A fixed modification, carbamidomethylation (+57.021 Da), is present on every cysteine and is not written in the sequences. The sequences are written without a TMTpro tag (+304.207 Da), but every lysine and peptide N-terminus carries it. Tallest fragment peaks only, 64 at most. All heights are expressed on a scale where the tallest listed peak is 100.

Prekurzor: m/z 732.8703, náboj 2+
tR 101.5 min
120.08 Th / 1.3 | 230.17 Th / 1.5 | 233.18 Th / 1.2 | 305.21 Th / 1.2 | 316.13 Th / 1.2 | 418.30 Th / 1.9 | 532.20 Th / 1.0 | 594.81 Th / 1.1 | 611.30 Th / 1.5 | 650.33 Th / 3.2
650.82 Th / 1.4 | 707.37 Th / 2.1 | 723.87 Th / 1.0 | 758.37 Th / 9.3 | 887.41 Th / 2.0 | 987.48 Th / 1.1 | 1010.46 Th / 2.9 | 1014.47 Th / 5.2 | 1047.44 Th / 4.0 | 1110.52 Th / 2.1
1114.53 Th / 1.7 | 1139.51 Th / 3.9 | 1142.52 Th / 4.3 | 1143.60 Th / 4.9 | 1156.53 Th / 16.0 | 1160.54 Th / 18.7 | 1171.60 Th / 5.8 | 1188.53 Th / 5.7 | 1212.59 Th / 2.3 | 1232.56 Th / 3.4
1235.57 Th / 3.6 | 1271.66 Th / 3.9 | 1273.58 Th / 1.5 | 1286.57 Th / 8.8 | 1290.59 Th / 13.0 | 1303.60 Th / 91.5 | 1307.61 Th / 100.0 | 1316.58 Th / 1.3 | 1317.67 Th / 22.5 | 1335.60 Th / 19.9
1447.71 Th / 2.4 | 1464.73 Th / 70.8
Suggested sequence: LCELLSEQF + a sodium ion in place of a proton (+21.982 Da) (site open), 40%
Annotation: imm. F 120.08; whole tag 305.21; b1 418.30; y4 532.20; b3 707.37; parent-H2O^2 723.87; y6 758.37; y7 887.41; y8 1047.44; a7 1143.60; b7 1171.60; parent 1464.73

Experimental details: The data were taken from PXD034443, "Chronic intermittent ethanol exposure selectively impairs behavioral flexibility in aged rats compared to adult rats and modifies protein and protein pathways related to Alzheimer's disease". Derived from Rattus norvegicus. Sample details: material: hippocampus; time: aged (70 weeks old at start); tmt mix: ethanol gavage and water gavage rats; fraction: 2. Cleaved with trypsin. These spectra were measured on Q Exactive HF.